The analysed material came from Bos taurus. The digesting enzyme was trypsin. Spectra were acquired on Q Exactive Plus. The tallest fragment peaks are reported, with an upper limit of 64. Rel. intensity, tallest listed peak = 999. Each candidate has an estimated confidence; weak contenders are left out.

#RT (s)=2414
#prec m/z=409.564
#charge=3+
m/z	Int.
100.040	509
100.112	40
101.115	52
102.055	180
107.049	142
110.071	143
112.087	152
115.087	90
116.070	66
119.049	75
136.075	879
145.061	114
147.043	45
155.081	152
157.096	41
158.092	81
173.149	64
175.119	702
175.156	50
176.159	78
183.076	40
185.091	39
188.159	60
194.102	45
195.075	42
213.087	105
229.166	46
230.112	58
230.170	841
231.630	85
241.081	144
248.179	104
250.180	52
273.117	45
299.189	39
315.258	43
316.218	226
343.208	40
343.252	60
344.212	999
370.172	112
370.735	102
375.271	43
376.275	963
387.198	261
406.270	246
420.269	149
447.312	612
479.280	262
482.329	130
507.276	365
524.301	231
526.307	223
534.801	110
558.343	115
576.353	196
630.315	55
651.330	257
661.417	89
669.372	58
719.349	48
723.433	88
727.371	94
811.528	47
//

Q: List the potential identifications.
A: (+229.16)-NRPSGVPDR
Confidence: 95%
Lower-ranked matches: none in contention

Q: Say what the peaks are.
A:
- 175.12: y1
- 387.20: y3
- 194.10: y3++
- 630.32: y6
- 727.37: y7
- 344.21: b1
- 299.19: b3++
- 158.09: y1-NH3
- 273.12: y2-NH3
- 370.17: y3-NH3
- 316.22: a1
- 112.09: imm(R-NH3)
- 230.17: intact tag

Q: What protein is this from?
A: Ig-like domain-containing protein (A5PK72), residues 74 to 82 (not unique: other genes encoding it, 5).

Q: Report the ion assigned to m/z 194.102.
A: For m/z 194.102, the assignment is y3++: the last 3 residues (PDR), charge 2+.

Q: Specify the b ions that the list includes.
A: b1 and b3.

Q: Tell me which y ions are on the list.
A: y1, y3, y6 and y7.